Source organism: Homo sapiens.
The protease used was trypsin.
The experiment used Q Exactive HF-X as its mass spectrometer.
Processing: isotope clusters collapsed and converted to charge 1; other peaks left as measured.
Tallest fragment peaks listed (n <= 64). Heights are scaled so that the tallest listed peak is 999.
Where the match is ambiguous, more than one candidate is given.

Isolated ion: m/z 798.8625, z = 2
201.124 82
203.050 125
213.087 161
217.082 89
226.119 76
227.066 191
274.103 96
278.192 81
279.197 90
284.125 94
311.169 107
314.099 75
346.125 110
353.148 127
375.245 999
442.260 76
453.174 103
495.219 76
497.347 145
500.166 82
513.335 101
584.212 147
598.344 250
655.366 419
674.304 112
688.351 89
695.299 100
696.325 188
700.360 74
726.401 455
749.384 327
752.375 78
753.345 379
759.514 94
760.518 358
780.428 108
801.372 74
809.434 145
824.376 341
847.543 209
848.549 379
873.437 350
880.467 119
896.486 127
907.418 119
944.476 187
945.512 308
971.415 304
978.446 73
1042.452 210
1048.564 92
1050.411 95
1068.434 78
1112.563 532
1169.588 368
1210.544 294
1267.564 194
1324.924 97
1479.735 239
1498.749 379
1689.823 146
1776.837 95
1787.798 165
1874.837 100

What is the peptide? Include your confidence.
LSEGPAAM[+15.9949]AGPGS[+79.9663]PPR[+6.0201] 99%

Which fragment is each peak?
278.192  y2
375.245  y3
696.325  y6
753.345  y7
824.376  y8
971.415  y9
1042.452  y10
1210.544  y12
1267.564  y13
201.124  b2
598.344  y6-H3PO4
655.366  y7-H3PO4
726.401  y8-H3PO4
873.437  y9-H3PO4
907.418  y9-CH4SO
944.476  y10-H3PO4
1112.563  y12-H3PO4
1169.588  y13-H3PO4
217.082  int SE
226.119  int GPA
274.103  int SEG
284.125  int EGP

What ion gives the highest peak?
m/z 375.245 = y3; the last 3 residues (PPR), charge 1+.

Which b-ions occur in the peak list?
b2.